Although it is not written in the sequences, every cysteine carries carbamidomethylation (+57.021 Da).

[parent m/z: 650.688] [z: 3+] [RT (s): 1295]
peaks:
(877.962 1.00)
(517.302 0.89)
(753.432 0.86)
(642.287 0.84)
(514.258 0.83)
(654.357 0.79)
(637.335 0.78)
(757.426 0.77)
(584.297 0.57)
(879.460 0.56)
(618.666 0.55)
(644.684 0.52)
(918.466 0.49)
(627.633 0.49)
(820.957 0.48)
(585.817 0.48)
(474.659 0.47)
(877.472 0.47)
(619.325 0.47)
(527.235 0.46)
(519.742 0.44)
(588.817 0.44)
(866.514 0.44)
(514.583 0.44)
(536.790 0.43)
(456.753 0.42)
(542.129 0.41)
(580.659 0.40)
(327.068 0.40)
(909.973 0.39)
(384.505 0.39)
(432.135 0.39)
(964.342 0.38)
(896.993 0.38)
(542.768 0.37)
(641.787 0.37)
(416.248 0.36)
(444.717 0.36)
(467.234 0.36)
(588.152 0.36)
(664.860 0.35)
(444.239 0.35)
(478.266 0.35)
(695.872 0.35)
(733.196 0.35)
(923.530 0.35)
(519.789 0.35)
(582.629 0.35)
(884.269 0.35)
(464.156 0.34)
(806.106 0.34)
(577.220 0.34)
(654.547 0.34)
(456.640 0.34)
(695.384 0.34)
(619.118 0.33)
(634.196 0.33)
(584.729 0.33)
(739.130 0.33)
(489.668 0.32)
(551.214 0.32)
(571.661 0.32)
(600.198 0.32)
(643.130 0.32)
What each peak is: [(517.30, "y4"), (654.36, "y5 +H"), (753.43, "y6 +V"), (866.51, "y7 +I"), (923.53, "y8 +G"), (519.79, "y9(2+) +D"), (695.38, "y12(2+) +TIH"), (877.47, "y15(2+) +NLH"), (456.75, "b8(2+)"), (514.26, "b9(2+) +D"), (542.77, "b10(2+) +G"), (637.34, "y5-NH3"), (757.43, "b7-H2O"), (879.46, "b16-H2O(2+)"), (644.68, "prec-H2O(3+)")]
Possible identities:
  PVNLHTIHDGIVHTIQR: 99%
Mods: none; Backbone bonds with an ion: 8 of 16; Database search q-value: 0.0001; Measured neutral mass: 1949.042 Da

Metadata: Experimental condition: organism: Macaca fascicularis; material: sperm. Enzyme used for proteolysis: trypsin. Data acquired on timsTOF Pro.